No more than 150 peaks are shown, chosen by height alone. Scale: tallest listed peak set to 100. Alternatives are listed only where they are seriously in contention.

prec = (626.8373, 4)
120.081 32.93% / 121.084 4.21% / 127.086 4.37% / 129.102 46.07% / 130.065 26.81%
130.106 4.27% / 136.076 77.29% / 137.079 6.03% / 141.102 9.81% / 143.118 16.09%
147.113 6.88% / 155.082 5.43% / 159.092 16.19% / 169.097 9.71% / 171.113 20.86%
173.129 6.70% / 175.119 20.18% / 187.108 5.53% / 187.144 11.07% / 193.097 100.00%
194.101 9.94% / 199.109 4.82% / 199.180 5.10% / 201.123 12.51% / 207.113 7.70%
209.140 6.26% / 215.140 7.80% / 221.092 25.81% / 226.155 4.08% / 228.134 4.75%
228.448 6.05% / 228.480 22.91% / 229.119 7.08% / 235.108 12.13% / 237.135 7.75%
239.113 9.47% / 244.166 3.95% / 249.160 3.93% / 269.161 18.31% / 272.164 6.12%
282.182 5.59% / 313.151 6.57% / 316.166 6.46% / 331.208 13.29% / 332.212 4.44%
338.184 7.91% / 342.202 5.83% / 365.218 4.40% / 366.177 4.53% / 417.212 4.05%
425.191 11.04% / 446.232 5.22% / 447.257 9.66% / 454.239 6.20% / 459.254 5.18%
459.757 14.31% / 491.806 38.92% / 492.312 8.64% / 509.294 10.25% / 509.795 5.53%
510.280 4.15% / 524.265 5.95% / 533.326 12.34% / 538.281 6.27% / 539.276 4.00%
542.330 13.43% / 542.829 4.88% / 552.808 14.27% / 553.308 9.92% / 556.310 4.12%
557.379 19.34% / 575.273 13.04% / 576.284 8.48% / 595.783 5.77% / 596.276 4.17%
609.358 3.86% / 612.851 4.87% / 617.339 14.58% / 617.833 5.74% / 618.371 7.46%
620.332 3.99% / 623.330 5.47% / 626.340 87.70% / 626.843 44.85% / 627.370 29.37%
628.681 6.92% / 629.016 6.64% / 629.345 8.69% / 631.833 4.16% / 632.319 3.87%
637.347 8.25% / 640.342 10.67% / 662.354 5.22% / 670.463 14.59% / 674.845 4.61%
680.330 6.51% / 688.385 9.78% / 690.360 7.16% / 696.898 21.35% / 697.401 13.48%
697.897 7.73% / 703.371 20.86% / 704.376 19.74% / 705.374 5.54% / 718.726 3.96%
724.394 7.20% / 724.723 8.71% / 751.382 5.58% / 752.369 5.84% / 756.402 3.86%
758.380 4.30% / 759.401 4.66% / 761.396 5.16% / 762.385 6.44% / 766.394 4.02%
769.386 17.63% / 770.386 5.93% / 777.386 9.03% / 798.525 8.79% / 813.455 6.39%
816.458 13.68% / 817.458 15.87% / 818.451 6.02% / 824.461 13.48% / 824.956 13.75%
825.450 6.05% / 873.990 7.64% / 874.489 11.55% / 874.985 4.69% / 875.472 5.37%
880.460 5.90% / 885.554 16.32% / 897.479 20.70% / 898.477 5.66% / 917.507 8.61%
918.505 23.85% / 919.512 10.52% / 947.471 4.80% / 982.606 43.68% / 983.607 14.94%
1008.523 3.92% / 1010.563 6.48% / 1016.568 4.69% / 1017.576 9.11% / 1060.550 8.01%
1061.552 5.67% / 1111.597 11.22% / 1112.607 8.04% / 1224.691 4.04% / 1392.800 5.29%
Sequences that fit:
1. GYIWTHVGPTPAITIKESVANHL	99%
Mods: none
Chemical formula: C116H178N30O32
Monoisotopic mass: 2503.3223 Da
Intensity explained: 33%
Backbone bonds with an ion: 15 of 22
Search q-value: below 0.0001
From protein: GATA zinc finger domain-containing protein 1 (GATAD1, Q8WUU5)
Residues: 247-269
Taxon: Homo sapiens
Peak assignments: 136.076 [imm Y], 137.079 [imm Y iso1], 159.092 [imm W], 193.097 [a2], 194.101 [a2 iso1], 221.092 [b2], 269.161 [y2], 282.182 [int(PAI)], 316.166 [b3-H2O], 338.184 [int(THV)], 366.177 [y3-NH3], 425.191 [int(WTH)], 454.239 [y4], 524.265 [int(WTHV)], 538.281 [int(IWTH)], 556.310 [y10(2+)], 612.851 [y11(2+)], 628.681 [y18(3+)], 629.016 [y18(3+) iso1], 629.345 [y18(3+) iso2], 640.342 [y6], 662.354 [y19(3+)], 688.385 [y13-NH3(2+)], 696.898 [y13(2+)], 697.401 [y13(2+) iso1], 697.897 [y13(2+) iso2], 724.394 [y20(3+)], 724.723 [y20(3+) iso1], 751.382 [y7-H2O], 752.369 [y7-NH3], 769.386 [y7], 770.386 [y7 iso1], 824.461 [y16(2+)], 824.956 [y16(2+) iso1], 825.450 [y16(2+) iso2], 873.990 [y17(2+)], 874.489 [y17(2+) iso1], 874.985 [y17(2+) iso2], 880.460 [y8-NH3], 897.479 [y8], 898.477 [y8 iso1], 1010.563 [y9], 1111.597 [y10], 1112.607 [y10 iso1], 1224.691 [y11], 1392.800 [y13]

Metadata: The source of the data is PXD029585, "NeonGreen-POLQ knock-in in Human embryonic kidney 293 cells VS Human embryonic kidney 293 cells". Species: Homo sapiens. Recorded for this sample: strain: HEK-293T; material: nuclear extract; extract: mNeonGreen-Trap immunoprecipitation. Protein digestion was performed with trypsin. Fragmentation by HCD; spectra measured on Orbitrap Exploris 480.